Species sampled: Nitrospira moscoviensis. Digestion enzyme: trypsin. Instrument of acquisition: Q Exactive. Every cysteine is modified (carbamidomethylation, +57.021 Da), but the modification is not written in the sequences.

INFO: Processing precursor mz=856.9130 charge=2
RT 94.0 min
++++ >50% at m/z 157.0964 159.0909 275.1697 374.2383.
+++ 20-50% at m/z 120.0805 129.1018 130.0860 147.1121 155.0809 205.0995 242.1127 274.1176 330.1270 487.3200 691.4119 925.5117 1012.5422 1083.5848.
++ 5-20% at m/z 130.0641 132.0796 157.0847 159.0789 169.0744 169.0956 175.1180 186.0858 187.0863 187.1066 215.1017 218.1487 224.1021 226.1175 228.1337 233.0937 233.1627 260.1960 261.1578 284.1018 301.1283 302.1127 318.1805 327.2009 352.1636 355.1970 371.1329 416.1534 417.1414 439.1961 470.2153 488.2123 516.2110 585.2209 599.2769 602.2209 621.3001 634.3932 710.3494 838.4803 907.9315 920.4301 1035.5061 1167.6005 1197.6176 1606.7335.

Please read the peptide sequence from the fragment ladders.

With m/z 856.9130 and charge 2+, the precursor has a neutral mass of 1711.811 Da.

y ladder (C-terminus first), start = water + proton (19.018):
y1 147.1121: +128.0943 = K
y2 218.1487: +71.0366 = A
y3 275.1697: +57.0210 = G
y4 374.2383: +99.0686 = V
y5 487.3200: +113.0817 = L/I
y6 634.3932: +147.0732 = F
y7 691.4119: +57.0187 = G
y8 838.4803: +147.0684 = F
y9 925.5117: +87.0314 = S
y10 1012.5422: +87.0305 = S
y11 1083.5848: +71.0426 = A
y12 1197.6176: +114.0328 = N
Taking the last y ion from MH+ leaves 515.20 = a gap of unknown composition

b ladder (N-terminus first), start = proton (1.007):
b2 215.1017: +214.0944 = a mass that would fit D + V
b3 330.1270: +115.0253 = D
b4 516.2110: +186.0840 = W

From these steps alone: [214.0944]DWNASSFGFLVGAK. Read L as L or I.

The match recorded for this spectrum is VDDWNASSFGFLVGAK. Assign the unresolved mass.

214.0944 = VD (calculated 214.095)
The peptide's calculated mass is 1711.821 Da.

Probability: 99%
What each peak is:
120.0805: Imm-F
129.1018: y1-H2O
130.0860: y1-NH3
147.1121: y1
157.0964: int VG
159.0909: Imm-W
186.0858: int NA
187.1066: a2
215.1017: b2
218.1487: y2
228.1337: int VGA
233.1627: int FL-CO
261.1578: int FL
274.1176: int DW-CO
275.1697: y3
301.1283: int WN
302.1127: int DW
318.1805: int GFL
330.1270: b3
352.1636: int FGF
374.2383: y4
416.1534: int DWN
417.1414: int DDW
439.1961: int SFGF
487.3200: y5
488.2123: a4
516.2110: b4
634.3932: y6
691.4119: y7
838.4803: y8
925.5117: y9
1012.5422: y10
1083.5848: y11
1197.6176: y12